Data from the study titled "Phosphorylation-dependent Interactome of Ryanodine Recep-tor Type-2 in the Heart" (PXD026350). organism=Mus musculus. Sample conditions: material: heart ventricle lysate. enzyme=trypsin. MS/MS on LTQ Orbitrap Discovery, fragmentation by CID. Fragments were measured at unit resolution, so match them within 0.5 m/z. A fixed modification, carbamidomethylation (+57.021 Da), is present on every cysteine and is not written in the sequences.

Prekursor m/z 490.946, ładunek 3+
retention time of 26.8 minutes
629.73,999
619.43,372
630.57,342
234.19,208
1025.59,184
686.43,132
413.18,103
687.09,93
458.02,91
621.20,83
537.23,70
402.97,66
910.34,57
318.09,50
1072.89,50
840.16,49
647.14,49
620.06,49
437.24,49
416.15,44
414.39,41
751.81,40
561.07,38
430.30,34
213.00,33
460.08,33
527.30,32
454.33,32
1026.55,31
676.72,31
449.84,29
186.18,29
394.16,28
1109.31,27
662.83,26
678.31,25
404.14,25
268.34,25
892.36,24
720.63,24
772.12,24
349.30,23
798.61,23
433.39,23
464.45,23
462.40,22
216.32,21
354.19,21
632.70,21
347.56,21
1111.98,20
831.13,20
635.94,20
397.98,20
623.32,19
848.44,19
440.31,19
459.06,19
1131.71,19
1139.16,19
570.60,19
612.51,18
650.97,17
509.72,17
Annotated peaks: 234.19: y2 +SK, 349.30: y3 +N[Deamidated], 462.40: y4 +L, 848.44: y7 +QEE, 537.23: y9^2 +PK, 629.73: y11^2 +GK, 686.43: y12^2 +L, 458.02: y12^3, 619.43: b11^2, 413.18: b11^3, 662.83: b12^2 +S, 621.20: y11-H2O^2 or y11-NH3^2
Best hit: VLGKPKQEELN[Deamidated]SK
Probability correct: 99%
Modified residues: deamidation on N11 | Monoisotopic mass: 1469.8090 Da | Cleavages seen: 8 of 12 | Protein: Myosin light chain 3 (Myl3, P09542) | Location: 104-116 | Stretches of unproven order: G3-K4, P5-K6, Q7-E9